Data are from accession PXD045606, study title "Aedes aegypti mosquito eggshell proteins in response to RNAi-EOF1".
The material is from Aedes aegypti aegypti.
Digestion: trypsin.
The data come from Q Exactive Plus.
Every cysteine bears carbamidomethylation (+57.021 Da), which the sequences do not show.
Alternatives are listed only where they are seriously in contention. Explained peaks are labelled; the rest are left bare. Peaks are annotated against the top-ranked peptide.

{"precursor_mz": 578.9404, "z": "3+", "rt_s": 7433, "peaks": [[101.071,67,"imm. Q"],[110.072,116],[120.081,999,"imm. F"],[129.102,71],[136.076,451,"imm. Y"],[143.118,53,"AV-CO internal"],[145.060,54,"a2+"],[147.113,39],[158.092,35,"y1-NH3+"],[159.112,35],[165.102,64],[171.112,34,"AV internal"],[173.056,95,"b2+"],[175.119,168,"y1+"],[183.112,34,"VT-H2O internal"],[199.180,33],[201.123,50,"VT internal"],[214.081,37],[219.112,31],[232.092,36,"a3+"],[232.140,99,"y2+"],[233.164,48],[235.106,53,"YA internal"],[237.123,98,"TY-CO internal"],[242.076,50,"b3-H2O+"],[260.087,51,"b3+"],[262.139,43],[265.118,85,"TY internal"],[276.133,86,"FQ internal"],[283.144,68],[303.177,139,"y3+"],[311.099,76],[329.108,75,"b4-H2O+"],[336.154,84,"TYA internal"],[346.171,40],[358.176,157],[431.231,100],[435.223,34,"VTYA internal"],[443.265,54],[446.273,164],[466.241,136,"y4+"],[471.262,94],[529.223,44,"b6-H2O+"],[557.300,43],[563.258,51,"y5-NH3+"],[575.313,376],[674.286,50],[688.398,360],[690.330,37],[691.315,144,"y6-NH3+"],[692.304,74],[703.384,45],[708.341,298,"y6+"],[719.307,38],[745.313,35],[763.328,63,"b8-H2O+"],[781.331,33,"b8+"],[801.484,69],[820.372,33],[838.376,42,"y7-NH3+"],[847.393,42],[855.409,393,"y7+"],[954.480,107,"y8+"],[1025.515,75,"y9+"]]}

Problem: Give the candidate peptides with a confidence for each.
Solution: DGSSVTYAVFQNYAGR
How sure: confident
Other contenders: none

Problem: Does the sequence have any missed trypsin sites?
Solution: No site was missed.

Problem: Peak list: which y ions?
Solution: y1, y2, y3, y4, y6, y7, y8 and y9.

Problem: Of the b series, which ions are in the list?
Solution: b2, b3 and b8.

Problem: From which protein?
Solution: AAEL000833-PA (AaeL_AAEL000833, Q17N09), residues 253 to 268; the same sequence is also encoded elsewhere (other genes: 1).